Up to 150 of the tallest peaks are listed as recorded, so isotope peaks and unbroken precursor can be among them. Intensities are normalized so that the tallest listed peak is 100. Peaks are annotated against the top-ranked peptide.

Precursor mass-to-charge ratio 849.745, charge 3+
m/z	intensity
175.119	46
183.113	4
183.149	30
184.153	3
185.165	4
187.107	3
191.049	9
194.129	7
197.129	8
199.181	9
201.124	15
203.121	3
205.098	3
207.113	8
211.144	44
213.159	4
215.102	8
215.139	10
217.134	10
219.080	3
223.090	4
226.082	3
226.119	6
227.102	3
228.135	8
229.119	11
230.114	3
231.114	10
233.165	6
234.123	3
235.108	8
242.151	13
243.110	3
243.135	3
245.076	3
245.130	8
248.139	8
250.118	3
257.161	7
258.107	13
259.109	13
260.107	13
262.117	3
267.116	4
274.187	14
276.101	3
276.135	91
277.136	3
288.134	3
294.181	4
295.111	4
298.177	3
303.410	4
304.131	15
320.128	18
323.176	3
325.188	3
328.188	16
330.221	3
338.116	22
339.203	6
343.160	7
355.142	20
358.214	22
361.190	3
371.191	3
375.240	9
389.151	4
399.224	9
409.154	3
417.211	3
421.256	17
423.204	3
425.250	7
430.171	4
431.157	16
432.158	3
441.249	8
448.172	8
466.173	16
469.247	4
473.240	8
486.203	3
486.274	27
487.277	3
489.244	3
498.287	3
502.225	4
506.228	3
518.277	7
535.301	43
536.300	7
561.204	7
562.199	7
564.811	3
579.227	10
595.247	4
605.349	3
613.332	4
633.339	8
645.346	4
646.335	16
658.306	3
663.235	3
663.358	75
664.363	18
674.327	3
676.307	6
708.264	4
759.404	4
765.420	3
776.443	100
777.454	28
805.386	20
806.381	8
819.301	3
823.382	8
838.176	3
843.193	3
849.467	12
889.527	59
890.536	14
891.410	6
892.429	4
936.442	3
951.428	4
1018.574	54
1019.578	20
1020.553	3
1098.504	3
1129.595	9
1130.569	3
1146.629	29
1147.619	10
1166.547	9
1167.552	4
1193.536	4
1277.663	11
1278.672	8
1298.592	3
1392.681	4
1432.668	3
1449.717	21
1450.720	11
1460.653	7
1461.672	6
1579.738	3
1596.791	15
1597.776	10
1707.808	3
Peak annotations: y1 +R 175.119; y2 +V 274.187; y3 +F 421.256; y4 +N 535.301; y5 +Q 663.358; y6 +I 776.443; y7 +I 889.527; y8 +E 1018.574; y9 +Q 1146.629; y10 +M 1277.663; y12 +GD 1449.717; y13 +F 1596.791; b2 +SC 191.049; b3 +F 338.116; b4 +Q 466.173; b6 +PL 676.307; b7 +F 823.382; b9 +QF 1098.504; y2-NH3 257.161; y4-NH3 518.277; y5-NH3 646.335; y9-NH3 1129.595; y9-H2O++ 564.811; y14-NH3 1707.808; b6-H2O 658.306; int. PL-CO 183.149; int. FG 205.098; int. PL 211.144; int. EI-CO 215.139; int. QP 226.119; int. QE-CO 230.114; int. NF-CO 234.123; int. IQ 242.151; int. QN 243.110; int. EI 243.135; int. FQ-CO 248.139; int. QE 258.107; int. MQ 260.107; int. NF 262.117; int. FQ 276.135; int. QPL 339.203; int. PLF 358.214; int. NFV 361.190; int. QEI 371.191; int. MQE 389.151; int. FQF 423.204; int. GDMQ 432.158; int. FQPL 486.274; int. QNFV 489.244; int. PLFQF 633.339; int. PL-CO isotope 184.153; int. FQ isotope 277.136; int. FQPL isotope 487.277; y4 isotope 536.300; y5 isotope 664.363; y7 isotope 890.536; y8 isotope 1019.578; y10 isotope 1278.672; y12 isotope 1450.720
Sequence: SCFQPLFQFGDMQEIIQNFVR
Probability: 99%
Modified residues: none | Formula: C116H171N29O32S2 | Monoisotopic mass: 2546.2086 Da | Explained intensity: 64% | Cleavages seen: 17 of 20 | Organism: Felis catus | Neutral mass: 2546.213 Da | Order not fixed by the main ion series: S1-C2, P5-L6, G10-D11

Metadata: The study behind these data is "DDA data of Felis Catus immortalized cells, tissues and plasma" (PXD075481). Organism(s): Felis catus. Experimental condition: material: brain tissue; health: healthy. Enzyme: trypsin. Instrument: Q Exactive HF; fragmentation: HCD.